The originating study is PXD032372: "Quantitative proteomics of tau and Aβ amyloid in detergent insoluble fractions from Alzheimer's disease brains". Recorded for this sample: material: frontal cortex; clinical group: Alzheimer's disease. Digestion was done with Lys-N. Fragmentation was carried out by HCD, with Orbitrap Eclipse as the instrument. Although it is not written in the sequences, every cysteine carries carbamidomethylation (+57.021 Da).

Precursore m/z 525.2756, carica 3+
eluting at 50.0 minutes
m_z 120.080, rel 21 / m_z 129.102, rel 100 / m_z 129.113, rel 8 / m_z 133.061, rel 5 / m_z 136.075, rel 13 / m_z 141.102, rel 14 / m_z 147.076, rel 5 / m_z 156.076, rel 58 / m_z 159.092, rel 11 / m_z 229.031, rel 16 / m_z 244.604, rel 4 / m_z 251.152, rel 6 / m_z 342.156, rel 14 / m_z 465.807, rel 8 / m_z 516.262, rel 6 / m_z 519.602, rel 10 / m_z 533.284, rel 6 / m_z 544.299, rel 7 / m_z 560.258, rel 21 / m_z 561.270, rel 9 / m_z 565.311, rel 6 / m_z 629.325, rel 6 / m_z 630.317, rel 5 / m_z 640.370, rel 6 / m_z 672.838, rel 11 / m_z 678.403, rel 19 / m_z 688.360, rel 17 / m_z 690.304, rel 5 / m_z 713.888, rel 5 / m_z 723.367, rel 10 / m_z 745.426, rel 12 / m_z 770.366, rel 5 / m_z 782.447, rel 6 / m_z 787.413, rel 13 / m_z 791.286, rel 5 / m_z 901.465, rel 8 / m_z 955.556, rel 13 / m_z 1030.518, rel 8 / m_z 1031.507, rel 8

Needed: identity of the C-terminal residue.
Histidine [H].

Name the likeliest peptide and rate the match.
{"KTSNLENVKFAWH": "99%"}

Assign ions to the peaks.
156.076 y1; 342.156 y2; 560.258 y4; 688.360 y5; 787.413 y6; 901.465 y7; 1030.518 y8; 629.325 y10^2+; 672.838 y11^2+; 723.367 y12^2+; 159.092 b3^2+; 544.299 b5; 770.366 b7-NH3; 519.602 precursor-NH3^3+; 533.284 KFAW internal; 120.080 imm F

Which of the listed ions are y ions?
y1, y2, y4, y5, y6, y7, y8, y10, y11 and y12.

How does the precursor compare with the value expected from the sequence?
Against the calculated m/z of 525.2756, the error is +0.1 ppm.